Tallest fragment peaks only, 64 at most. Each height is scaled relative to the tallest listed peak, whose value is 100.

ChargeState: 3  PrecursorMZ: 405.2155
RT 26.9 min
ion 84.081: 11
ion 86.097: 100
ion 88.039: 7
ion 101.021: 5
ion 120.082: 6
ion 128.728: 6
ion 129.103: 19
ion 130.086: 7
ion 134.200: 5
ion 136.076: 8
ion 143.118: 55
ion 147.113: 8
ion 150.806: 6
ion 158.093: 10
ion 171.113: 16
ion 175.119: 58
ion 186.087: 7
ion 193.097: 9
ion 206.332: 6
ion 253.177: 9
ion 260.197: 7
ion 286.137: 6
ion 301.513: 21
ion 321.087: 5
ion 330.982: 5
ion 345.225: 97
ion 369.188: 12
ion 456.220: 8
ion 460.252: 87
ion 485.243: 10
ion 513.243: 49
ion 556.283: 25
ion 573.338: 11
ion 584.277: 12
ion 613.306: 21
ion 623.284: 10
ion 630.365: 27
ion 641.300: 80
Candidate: RPDSGAGLDGLR
ID confidence: 99%
Modified residues: none | Calculated monoisotopic mass: 1212.6211 Da | Precursor mass error: +2.9 ppm | Share of listed intensity explained: 81% | Cleavages seen: 8 of 11 | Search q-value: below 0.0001 | Observed mass: 1212.625 Da
Peak assignments: imm L/I = 86.097; imm D = 88.039; GL-CO internal = 143.118; y1-NH3 = 158.093; GL internal = 171.113; y1 = 175.119; GAG internal = 186.087; y3 = 345.225; b3 = 369.188; b4 = 456.220; y4 = 460.252; b5 = 513.243; a6 = 556.283; y5 = 573.338; b6 = 584.277; a7 = 613.306; b7-H2O = 623.284; y6 = 630.365; b7 = 641.300

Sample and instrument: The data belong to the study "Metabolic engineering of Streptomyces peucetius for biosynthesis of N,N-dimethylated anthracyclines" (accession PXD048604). Sample from Streptomyces peucetius subsp. caesius. The protease used was trypsin. Fragmentation: HCD; instrument: Q Exactive HF.